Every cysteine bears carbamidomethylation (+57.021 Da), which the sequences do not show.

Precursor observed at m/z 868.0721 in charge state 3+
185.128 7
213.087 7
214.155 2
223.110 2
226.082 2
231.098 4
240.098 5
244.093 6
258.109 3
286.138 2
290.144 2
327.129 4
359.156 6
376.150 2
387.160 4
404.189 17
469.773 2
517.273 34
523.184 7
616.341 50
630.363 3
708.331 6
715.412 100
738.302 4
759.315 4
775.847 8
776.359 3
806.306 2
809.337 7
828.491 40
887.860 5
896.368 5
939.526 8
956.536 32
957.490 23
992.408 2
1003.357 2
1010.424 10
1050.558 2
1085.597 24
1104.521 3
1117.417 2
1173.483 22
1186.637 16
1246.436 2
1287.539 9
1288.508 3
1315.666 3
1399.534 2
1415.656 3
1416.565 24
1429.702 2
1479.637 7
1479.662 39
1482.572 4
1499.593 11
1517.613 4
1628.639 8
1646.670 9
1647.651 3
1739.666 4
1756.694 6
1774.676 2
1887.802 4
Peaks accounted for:
290.144  y2
404.189  y3
517.273  y4
616.341  y5
715.412  y6
828.491  y7
956.536  y8
1085.597  y9
1186.637  y10
1315.666  y11
1429.702  y12
286.138  b3
738.302  b7
809.337  b8
896.368  b9
1010.424  b10
1173.483  b11
1287.539  b12
1416.565  b13
1517.613  b14
759.315  b14^2
1646.670  b15
887.860  b16^2
1887.802  b17
387.160  y3-NH3
939.526  y8-NH3
469.773  y8-H2O^2
992.408  b10-H2O
1399.534  b13-NH3
1499.593  b14-H2O
1628.639  b15-H2O
1756.694  b16-H2O
213.087  int(ET-H2O)
226.082  int(NE-H2O)
231.098  int(ET)
240.098  int(EQ-H2O)
244.093  int(NE)
258.109  int(EQ)
359.156  int(TEQ)
Potential peptides:
  GIDEEGHASNYNETEQIVVLNDR, confident, 99%
PTMs: none; Molecular formula: C108H168N32O43; Precursor error: +0.1 ppm; Explained intensity: 78%; Backbone bonds with an ion: 16 of 22; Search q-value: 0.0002; From protein: SAC domain-containing protein (SMACR_01583, A0A8S9A2D9); Taxon: Sordaria macrospora; Measured neutral mass: 2601.194 Da

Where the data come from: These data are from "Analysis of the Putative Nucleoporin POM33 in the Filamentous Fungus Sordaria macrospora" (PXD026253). Species of origin: Sordaria macrospora. Experimental condition: material: mycelium; medium: biomalt maize medium (BMM), liquid; time: 3 days growth; extract: anti-TagRFP-T pulldown, in-gel tryptic digest. Proteins were cut into peptides with trypsin. Mass spectrometer used: Q Exactive HF. Processing: isotope clusters collapsed and converted to charge 1; other peaks left as measured.